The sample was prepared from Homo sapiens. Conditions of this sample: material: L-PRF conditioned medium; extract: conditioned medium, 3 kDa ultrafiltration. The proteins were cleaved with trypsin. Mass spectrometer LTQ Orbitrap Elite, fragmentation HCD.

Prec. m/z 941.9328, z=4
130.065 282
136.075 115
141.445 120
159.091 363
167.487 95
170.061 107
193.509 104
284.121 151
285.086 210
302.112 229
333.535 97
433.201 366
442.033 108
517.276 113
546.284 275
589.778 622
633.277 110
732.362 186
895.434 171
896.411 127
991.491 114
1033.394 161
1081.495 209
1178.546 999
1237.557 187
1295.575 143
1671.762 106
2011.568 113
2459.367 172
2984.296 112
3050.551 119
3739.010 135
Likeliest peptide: WDPYKQGFGNVATNTDGKNYC(cam)GLPGEYWLGNDK
Reliability: 90%
Modifications: carbamidomethylation on C21 | Formula: C169H238N44O53S | Precursor mass error: +0.5 ppm | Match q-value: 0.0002 | Protein match: Fibrinogen beta chain (FGB, P02675) | Protein positions: 296-328 | Protein's organism: Homo sapiens | Precursor neutral mass: 3763.702 Da | Order not fixed by the main ion series: W1-D2, P3-N19, Y20-G22, G25-E26, G30-K33
Annotated peaks: [(136.075, "imm(Y)"), (159.091, "imm(W)"), (284.121, "PGE internal"), (302.112, "b2+"), (433.201, "y4+"), (517.276, "PYKQ internal"), (546.284, "y5+"), (589.778, "y10++"), (732.362, "y6+"), (895.434, "y7+"), (1081.495, "y9+"), (1178.546, "y10+"), (1237.557, "b22++"), (1671.762, "y14+")]